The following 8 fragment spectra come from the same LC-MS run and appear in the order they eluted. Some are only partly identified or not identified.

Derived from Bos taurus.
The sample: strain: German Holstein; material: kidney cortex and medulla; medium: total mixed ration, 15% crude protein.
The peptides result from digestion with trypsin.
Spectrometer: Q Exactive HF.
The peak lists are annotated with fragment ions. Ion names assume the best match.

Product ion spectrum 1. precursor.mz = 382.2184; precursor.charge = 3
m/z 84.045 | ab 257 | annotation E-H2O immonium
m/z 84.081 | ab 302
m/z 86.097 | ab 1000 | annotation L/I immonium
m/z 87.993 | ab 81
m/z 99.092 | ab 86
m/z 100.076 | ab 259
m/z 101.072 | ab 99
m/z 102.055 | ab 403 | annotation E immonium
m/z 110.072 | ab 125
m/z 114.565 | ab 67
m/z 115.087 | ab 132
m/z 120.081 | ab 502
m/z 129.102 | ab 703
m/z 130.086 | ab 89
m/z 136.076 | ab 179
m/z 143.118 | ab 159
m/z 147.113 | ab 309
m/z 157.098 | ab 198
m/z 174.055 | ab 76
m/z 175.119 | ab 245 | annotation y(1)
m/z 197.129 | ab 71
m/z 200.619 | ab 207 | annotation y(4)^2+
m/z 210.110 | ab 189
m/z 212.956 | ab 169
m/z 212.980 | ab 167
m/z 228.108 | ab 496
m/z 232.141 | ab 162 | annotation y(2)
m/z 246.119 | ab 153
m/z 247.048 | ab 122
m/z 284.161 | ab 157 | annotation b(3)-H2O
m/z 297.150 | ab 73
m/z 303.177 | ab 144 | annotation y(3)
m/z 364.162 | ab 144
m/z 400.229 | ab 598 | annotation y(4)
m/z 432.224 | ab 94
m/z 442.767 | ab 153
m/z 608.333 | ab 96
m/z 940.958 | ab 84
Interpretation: TVTVTLEPAGR as its M+1 isotope [fairly high]
Modifications: none
Order not fixed by the main ion series: T1-E7

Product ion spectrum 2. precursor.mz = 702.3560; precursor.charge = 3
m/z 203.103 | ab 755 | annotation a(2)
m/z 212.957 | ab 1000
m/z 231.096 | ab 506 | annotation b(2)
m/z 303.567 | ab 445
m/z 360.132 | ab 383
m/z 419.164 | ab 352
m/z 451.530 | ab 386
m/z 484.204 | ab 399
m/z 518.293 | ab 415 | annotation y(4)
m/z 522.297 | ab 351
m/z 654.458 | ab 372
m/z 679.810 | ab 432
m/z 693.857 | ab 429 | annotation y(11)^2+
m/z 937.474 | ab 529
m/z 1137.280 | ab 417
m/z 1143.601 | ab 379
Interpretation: TETEKQHM[Oxidation]NTIKQLETR as its M+2 isotope [low]; alternatively TETEKQ[Deamidated]HM[Oxidation]NTIKQLETR as its M+1 isotope [very low]

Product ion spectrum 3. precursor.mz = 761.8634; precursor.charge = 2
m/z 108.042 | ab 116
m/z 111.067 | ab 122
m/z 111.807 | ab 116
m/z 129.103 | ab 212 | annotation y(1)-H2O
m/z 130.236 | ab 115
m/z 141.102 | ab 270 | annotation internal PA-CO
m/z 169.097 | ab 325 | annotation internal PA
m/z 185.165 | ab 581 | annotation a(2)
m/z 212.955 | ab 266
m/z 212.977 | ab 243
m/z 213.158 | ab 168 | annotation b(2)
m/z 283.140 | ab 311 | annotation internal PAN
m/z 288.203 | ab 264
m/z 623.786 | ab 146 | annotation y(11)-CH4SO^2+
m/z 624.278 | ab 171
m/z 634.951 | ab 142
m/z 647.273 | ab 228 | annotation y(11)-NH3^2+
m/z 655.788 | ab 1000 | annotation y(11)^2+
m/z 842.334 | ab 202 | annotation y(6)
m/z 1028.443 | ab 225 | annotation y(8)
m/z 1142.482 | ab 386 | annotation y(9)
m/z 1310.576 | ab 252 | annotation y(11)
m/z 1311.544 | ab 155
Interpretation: VLPANSVW[Dioxidation]M[Oxidation]ENSK [low]

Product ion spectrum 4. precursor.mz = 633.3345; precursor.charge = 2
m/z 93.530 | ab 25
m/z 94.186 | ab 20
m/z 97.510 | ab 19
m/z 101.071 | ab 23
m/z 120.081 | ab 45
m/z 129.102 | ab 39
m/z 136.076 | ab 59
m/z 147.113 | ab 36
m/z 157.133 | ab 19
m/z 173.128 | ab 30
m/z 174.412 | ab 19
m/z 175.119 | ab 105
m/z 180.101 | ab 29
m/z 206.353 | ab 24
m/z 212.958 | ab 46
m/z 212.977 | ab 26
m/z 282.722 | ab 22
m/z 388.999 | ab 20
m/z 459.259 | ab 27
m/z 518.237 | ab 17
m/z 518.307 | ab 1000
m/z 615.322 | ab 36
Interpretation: no reliable match

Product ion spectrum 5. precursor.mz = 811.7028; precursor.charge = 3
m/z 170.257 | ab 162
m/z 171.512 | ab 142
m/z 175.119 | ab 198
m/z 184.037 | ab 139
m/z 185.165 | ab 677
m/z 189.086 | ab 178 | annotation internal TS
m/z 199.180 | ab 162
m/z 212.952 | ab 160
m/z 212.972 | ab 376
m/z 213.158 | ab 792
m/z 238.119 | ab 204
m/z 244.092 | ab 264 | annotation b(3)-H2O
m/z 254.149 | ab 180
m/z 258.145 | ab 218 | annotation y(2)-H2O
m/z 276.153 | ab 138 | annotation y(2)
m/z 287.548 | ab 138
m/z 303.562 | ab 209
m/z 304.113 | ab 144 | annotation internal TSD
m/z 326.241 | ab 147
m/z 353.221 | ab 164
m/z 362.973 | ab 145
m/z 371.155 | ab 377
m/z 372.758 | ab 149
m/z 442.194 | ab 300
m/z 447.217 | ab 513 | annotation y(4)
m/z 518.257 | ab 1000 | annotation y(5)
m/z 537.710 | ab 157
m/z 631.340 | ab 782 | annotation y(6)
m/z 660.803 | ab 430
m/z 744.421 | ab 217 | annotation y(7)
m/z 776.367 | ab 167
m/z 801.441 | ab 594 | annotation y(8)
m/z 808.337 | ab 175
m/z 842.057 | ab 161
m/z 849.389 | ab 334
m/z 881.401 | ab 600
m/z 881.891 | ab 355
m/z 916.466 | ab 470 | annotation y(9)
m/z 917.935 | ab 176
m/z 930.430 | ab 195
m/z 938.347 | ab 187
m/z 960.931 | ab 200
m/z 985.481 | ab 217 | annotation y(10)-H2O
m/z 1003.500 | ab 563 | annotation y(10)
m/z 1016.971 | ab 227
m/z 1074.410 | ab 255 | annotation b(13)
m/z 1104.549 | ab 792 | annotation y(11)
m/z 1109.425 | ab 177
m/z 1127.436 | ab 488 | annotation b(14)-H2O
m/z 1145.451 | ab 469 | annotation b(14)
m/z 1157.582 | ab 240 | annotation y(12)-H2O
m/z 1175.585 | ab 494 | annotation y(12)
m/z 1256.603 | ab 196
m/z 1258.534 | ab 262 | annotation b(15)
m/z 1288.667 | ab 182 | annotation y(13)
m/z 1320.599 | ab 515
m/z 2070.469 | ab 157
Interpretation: SSSSGGYGGGYGGALATSDGLLAGNEK [fairly high]
Modifications: none
Specificity: one end was not made by the enzyme
Order not fixed by the main ion series: S1-G13, G24-N25, E26-K27

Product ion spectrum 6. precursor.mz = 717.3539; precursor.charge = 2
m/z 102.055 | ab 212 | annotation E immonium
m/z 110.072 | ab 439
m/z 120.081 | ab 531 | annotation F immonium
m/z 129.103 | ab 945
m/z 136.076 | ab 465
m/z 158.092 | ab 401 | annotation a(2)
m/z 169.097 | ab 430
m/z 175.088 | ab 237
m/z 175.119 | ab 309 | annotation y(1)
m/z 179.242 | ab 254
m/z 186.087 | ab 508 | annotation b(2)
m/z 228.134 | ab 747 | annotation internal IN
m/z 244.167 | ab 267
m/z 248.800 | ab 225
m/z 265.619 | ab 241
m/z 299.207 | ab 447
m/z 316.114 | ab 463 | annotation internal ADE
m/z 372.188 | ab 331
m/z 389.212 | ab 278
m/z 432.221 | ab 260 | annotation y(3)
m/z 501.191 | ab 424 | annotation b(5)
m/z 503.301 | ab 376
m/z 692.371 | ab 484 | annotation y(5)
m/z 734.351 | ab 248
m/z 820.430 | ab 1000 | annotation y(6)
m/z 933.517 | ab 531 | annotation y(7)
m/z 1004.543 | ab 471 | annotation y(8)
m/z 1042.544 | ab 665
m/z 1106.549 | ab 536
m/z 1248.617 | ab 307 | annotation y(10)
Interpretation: NADEAIQFINE[Methyl]R [fairly high]
Modifications: methylation on E11
Order not fixed by the main ion series: N1-A2, D3-E4, F8-I9, N10-E11

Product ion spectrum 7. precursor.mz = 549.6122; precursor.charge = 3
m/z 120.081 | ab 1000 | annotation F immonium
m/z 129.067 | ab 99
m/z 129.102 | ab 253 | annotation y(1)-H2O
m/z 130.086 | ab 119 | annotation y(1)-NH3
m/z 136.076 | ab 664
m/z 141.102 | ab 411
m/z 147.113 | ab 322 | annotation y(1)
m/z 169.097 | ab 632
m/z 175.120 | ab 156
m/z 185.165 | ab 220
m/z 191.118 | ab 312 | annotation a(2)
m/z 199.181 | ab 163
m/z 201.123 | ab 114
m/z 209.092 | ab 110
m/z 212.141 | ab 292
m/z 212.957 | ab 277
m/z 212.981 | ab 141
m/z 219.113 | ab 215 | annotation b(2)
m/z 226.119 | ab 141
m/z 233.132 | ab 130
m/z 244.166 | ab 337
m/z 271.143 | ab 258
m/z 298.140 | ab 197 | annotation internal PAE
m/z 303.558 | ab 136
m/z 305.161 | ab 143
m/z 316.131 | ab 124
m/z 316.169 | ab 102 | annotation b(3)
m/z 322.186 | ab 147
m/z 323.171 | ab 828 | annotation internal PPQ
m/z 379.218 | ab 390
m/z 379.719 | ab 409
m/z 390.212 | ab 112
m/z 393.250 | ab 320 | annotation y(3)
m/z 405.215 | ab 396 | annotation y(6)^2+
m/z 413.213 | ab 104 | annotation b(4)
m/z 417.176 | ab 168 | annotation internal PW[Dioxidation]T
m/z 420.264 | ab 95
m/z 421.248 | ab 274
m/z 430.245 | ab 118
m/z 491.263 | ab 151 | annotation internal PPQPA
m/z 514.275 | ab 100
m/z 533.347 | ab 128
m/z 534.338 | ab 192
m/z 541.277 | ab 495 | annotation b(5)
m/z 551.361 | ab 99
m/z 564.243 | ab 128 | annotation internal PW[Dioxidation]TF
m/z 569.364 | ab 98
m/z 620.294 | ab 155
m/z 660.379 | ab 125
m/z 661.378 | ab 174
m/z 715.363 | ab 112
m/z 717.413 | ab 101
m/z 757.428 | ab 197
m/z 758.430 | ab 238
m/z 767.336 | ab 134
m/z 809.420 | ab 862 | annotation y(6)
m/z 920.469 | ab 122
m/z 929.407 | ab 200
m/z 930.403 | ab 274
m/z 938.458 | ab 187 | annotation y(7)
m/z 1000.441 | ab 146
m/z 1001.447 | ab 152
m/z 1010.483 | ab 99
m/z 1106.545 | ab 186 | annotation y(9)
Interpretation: FAPPQPAEPW[Dioxidation]TFVK [fairly high]
Modifications: dioxidation on W10
Order not fixed by the main ion series: F1-A2, P6-A7, P9-T11, F12-V13

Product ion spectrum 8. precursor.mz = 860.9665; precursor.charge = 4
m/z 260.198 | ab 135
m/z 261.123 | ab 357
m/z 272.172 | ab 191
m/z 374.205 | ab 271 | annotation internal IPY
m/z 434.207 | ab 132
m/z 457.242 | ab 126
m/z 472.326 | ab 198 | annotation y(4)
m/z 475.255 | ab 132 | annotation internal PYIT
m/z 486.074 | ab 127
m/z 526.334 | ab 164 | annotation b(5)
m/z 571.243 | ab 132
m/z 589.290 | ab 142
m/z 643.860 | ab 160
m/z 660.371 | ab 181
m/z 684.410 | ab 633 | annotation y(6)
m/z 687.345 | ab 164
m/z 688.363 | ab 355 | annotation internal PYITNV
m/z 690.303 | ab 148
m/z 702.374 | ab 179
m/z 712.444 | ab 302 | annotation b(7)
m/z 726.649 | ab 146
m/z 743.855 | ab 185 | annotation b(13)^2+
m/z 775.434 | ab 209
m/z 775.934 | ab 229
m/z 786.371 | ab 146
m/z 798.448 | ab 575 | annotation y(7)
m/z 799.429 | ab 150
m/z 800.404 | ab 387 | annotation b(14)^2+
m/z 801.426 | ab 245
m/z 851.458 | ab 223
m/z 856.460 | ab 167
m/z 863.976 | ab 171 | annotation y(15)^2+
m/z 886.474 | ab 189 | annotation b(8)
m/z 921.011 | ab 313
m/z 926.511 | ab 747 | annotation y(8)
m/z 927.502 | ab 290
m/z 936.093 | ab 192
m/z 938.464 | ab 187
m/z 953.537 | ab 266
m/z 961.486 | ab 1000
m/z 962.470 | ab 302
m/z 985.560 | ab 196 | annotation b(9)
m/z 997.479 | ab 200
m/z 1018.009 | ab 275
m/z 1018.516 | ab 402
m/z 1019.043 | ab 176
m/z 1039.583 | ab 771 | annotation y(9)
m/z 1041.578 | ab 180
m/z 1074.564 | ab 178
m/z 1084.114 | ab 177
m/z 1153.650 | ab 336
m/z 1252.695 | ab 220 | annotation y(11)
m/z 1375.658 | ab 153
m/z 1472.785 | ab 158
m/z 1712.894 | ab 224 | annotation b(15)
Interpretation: KGQVLSVC[Propionamide]VEEENIIPYITNVLQNPDLALR as its M+2 isotope [fairly high]
Modifications: propionamide on C8
Order not fixed by the main ion series: K1-L5, S6-V7, E10-N13, P16-T19, N20-V21, P25-D26, L27-R30